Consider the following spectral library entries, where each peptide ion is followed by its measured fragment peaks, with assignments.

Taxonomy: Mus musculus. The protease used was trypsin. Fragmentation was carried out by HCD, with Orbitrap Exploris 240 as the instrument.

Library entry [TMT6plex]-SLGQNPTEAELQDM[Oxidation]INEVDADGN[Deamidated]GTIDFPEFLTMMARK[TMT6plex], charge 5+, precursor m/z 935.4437
181.094	11	PT-H2O internal
199.104	8	PT internal
230.166	9	tag ion
244.089	16	QD internal
310.135	7	?
357.171	9	LQD internal
374.096	10	?
430.279	8	b2
446.733	11	?
455.246	20	?
487.300	7	b3
504.204	8	LQDM[Oxidation] internal
519.766	22	?
564.288	8	?
613.841	8	y8^2
615.356	35	b4
678.360	8	y9^2
701.401	10	a5
712.370	7	b5-NH3
726.885	58	y10^2
729.396	100	b5
800.418	59	y11^2
857.931	45	y12^2
914.472	26	y13^2
927.495	10	b7
964.996	12	y14^2
966.527	13	y6
984.501	7	y15-H2O^2
993.506	19	y15^2
1051.018	7	y16^2
1056.533	25	b8
1070.524	8	y17-H2O^2
1079.528	12	y17^2
1079.612	7	y7
1127.568	13	b9
1226.675	7	y8
1256.609	22	b10
1369.693	12	b11
1452.764	26	y10
1600.823	6	?
Est. probability: 98%

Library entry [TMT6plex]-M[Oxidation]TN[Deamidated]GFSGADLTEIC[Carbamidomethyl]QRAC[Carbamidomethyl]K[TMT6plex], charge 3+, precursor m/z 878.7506
110.070	8	?
120.079	8	immonium F
175.116	7	?
188.157	6	?
230.167	44	tag ion
248.176	22	?
285.207	6	?
376.269	14	y1
377.200	5	b1
414.249	7	b2-CH4SO
428.255	10	?
432.259	12	?
463.301	7	?
529.273	52	b3-CH4SO
536.298	6	y2
582.803	12	y7^2
586.295	5	b4-CH4SO
593.273	9	b3
607.333	14	y3
729.386	5	?
746.407	6	y4-NH3
754.387	35	y10^2
814.393	6	?
857.415	100	precursor-CH4SO^3
875.928	9	y13^2
919.443	6	y14^2
1012.480	6	y16-H2O^2
1021.487	58	y16^2
1034.486	13	y6-NH3
1051.516	10	y6
1063.471	18	b9-CH4SO
1077.524	16	?
1079.000	17	y17^2
1106.990	5	?
1129.522	7	y18^2
1206.558	23	?
1293.641	6	y8
1349.646	6	?
1394.688	6	y9
1884.841	7	?
Est. probability: 99%